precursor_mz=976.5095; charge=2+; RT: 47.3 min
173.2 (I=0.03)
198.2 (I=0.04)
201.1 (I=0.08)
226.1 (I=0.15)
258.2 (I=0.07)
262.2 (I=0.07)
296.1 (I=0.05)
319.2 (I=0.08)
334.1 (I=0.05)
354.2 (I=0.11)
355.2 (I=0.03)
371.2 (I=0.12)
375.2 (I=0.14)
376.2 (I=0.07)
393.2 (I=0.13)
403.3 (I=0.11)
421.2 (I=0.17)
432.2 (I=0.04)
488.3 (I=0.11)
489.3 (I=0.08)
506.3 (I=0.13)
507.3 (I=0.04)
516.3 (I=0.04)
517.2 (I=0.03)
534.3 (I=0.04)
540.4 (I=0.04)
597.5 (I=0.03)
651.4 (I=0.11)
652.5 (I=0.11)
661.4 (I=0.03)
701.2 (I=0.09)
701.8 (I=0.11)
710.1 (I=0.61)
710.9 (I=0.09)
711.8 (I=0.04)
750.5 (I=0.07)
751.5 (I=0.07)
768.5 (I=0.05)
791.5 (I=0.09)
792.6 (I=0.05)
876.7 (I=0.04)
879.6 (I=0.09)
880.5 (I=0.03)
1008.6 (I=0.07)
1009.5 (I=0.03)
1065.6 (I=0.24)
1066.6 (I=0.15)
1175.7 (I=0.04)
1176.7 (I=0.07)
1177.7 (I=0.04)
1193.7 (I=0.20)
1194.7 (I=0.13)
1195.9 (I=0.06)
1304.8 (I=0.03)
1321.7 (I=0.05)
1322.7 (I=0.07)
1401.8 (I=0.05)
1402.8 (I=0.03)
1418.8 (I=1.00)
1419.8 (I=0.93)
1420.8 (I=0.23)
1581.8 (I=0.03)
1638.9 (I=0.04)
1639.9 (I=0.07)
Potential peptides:
- ISLGYPQQGEEVYILSR - 0.99
Modifications: none; Formula: C88H138N22O28; Precursor mass error: -0.3 ppm; Share of listed intensity explained: 72%; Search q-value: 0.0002; Order not shown by the fragments: I1-S2, S16-R17
Peak annotations: 173.2 = a2, 201.1 = b2, 262.2 = y2, 296.1 = b3-H2O, 354.2 = b4-NH3, 355.2 = b4-NH3 M+1, 371.2 = b4, 375.2 = y3, 488.3 = y4, 506.3 = a5, 516.3 = b5-H2O, 534.3 = b5, 597.5 = y10++, 651.4 = y5, 661.4 = y11++, 701.2 = y12-H2O++, 710.1 = y12++, 750.5 = y6, 791.5 = y13++, 876.7 = y15++, 879.6 = y7, 880.5 = y7 M+1, 1008.6 = y8, 1009.5 = y8 M+1, 1065.6 = y9, 1066.6 = y9 M+1, 1175.7 = y10-H2O, 1176.7 = y10-NH3, 1177.7 = y10-NH3 M+1, 1193.7 = y10, 1194.7 = y10 M+1, 1304.8 = y11-NH3, 1321.7 = y11, 1401.8 = y12-NH3, 1402.8 = y12-NH3 M+1, 1418.8 = y12, 1419.8 = y12 M+1, 1581.8 = y13, 1638.9 = y14

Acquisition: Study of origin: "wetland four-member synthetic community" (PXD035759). A four-species synthetic wetland community (cellulolytic fermenter, sulfate reducer, hydrogenotrophic and acetoclastic methanogens) was grown on cellulose for 7 days, with or without daily sulfate addition, to study cross-feeding and the response to sulfate intrusion. Sample details: organism: Ruminiclostridium cellulolyticum + Desulfovibrio vulgaris + Methanospirillum hungatei + Methanosaeta concilii; strain: H10 + Hildenborough + JF-1 + GP6; material: cells (quad-culture cell pellet); medium: modified VM medium with 10 g/L cellulose. Proteins were cut into peptides with trypsin. Spectra were recorded on LTQ Orbitrap Elite using HCD fragmentation. Fragments were measured at unit resolution, so match them within 0.5 m/z.